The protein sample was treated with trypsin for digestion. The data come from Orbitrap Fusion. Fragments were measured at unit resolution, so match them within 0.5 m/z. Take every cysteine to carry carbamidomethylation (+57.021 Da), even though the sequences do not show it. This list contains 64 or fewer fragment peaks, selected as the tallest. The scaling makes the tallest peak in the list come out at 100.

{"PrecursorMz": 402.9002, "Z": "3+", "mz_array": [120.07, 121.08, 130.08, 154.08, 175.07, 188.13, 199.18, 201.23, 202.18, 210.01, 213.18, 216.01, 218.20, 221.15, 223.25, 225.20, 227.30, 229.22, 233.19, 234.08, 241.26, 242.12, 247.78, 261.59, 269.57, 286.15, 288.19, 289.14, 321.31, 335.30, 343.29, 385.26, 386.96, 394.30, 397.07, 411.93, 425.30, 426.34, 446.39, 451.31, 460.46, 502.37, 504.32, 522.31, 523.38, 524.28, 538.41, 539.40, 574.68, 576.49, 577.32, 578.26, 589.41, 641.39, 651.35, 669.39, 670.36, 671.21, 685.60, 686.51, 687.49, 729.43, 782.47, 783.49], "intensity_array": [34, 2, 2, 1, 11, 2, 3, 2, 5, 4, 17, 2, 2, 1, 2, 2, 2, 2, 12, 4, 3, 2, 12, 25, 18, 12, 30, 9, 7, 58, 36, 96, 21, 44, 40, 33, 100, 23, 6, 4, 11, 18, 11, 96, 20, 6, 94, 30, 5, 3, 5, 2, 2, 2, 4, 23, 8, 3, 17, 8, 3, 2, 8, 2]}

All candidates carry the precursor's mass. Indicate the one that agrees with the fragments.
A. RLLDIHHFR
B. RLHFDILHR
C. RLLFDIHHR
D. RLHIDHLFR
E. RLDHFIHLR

Answer: E (RLDHFIHLR). Number of matched b and y ions: 1 for A, 8 for B, 2 for C, 4 for D and 16 for E.

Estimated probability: 99%
Assignments:
* 120.07 = imm(F)
* 175.07 = y1
* 213.18 = y3 2+
* 261.59 = b4 2+ or b6 3+
* 288.19 = y2
* 335.30 = b5 2+
* 343.29 = y5 2+
* 385.26 = b3
* 397.07 = prec-H2O 3+
* 411.93 = y6 2+
* 425.30 = y3
* 426.34 = y3 isotope
* 451.31 = b7-H2O 2+
* 460.46 = b7 2+ or y7-H2O 2+
* 504.32 = b4-H2O
* 522.31 = b4
* 523.38 = b4 isotope
* 538.41 = y4
* 539.40 = y4 isotope
* 651.35 = b5-H2O
* 669.39 = b5
* 670.36 = b5 isotope
* 685.60 = y5
* 686.51 = y5 isotope
* 782.47 = b6
* 783.49 = b6 isotope